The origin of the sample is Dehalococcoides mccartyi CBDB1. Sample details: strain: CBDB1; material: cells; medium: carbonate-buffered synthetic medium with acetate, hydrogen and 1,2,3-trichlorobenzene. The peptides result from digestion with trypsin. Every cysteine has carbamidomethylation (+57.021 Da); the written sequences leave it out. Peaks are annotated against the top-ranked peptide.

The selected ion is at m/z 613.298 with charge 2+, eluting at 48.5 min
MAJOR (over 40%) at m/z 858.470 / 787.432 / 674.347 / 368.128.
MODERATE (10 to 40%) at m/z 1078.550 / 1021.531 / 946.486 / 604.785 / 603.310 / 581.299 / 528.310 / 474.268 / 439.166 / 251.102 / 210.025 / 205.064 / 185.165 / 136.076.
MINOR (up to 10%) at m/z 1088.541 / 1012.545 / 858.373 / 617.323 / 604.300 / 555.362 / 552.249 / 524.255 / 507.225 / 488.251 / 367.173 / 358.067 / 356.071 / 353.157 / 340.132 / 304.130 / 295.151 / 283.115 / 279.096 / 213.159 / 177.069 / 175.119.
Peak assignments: 136.076 imm Y, 175.119 y1, 177.069 a2, 205.064 b2, 304.130 b3-CH4SO, 340.132 a3, 368.128 b3, 439.166 b4, 474.268 y4, 488.251 b5-CH4SO, 524.255 a5, 552.249 b5, 581.299 precursor-CH4SO^2, 603.310 y5, 604.785 precursor-NH3^2, 674.347 y6, 787.432 y7, 858.470 y8, 1021.531 y9, 1078.550 y10
Top hit: M[Oxidation]GYALAEEAVR (99%)
Mods: oxidation on M1
Molecular formula: C52H84N14O18S
Calculated monoisotopic mass: 1224.5809 Da
Bonds covered: 8 of 10
Protein: Coenzyme A biosynthesis bifunctional protein CoaBC (coaBC, A0A916KLV3)
Measured neutral mass: 1224.581 Da